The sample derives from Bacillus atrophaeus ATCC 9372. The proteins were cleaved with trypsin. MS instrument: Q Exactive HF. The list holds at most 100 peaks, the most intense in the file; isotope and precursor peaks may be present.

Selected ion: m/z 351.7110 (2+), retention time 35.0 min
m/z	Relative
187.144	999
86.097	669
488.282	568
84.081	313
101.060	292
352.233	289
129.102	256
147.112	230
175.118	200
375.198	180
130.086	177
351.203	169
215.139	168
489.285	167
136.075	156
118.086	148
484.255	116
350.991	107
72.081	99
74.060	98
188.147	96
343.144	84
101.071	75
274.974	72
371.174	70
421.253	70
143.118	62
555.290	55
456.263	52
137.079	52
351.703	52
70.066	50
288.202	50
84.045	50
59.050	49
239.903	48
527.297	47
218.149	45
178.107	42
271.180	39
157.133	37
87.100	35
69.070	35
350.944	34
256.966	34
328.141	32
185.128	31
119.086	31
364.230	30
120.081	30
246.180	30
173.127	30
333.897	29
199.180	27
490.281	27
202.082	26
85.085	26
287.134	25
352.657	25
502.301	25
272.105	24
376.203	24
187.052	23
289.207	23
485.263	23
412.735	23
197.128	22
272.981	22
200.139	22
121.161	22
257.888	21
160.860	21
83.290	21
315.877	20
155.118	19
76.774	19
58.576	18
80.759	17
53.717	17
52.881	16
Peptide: KAADAVK, very likely
Mods: none
Molecular formula: C30H55N9O10
Monoisotopic mass: 701.4072 Da
Precursor mass error: +0.4 ppm
Matched intensity: 16%
Cleavages seen: 4 of 6
Observed mass: 701.407 Da
Stretches of unproven order: K1-A2, D4-A5
Fragment ions: imm V (72.081); imm K-NH3 (84.081); imm K-NH3 13C (85.085); y1-H2O (129.102); y1-NH3 (130.086); y1 (147.112); b2 (200.139); y2 (246.180); b3 (271.180)